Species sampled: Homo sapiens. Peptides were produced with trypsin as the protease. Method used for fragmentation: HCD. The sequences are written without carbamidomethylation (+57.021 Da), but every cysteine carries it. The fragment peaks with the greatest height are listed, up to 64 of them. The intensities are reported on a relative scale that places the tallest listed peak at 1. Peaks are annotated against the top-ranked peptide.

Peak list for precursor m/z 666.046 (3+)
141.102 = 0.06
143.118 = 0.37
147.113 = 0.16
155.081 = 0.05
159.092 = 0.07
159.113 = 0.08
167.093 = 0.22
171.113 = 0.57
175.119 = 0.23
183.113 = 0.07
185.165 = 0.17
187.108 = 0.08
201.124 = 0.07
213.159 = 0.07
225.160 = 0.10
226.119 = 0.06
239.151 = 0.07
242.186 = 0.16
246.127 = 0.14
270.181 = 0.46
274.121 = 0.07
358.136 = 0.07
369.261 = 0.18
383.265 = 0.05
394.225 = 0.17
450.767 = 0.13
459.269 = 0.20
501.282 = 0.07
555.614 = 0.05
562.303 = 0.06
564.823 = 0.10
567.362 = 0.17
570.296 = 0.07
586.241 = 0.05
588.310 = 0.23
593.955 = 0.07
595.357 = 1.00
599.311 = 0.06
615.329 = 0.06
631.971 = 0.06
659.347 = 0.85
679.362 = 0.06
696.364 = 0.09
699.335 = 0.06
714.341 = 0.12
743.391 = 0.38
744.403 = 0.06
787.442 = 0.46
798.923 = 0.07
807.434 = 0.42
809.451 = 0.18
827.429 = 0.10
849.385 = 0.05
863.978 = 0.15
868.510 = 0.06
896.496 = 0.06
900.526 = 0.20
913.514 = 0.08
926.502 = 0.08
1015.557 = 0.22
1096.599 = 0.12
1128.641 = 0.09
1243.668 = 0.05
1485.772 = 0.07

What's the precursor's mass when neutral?
With 1.00728 as the proton mass, (m/z − 1.00728) × 3 = 1995.116 Da.

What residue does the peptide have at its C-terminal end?
It is arginine (R).

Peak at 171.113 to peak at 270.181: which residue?
Observed 99.068, residue mass 99.068, matched to valine (V).

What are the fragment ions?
[(175.119, "y1+"), (459.269, "y4+"), (588.310, "y5+"), (659.347, "y6+"), (787.442, "y7+"), (394.225, "y7++"), (900.526, "y8+"), (450.767, "y8++"), (1015.557, "y9+"), (1128.641, "y10+"), (564.823, "y10++"), (1243.668, "y11+"), (679.362, "y12++"), (1485.772, "y14+"), (743.391, "y14++"), (807.434, "y15++"), (863.978, "y16++"), (913.514, "y17++"), (171.113, "b2+"), (270.181, "b3+"), (383.265, "b4+"), (1096.599, "b11+"), (570.296, "y5-H2O+"), (798.923, "y15-NH3++"), (143.118, "a2+"), (242.186, "a3+"), (185.165, "int VL-CO"), (213.159, "int VL"), (358.136, "int GAND")]

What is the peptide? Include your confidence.
AVVLKGANDLDIKAEGNIR
Conf.: near certain, 99%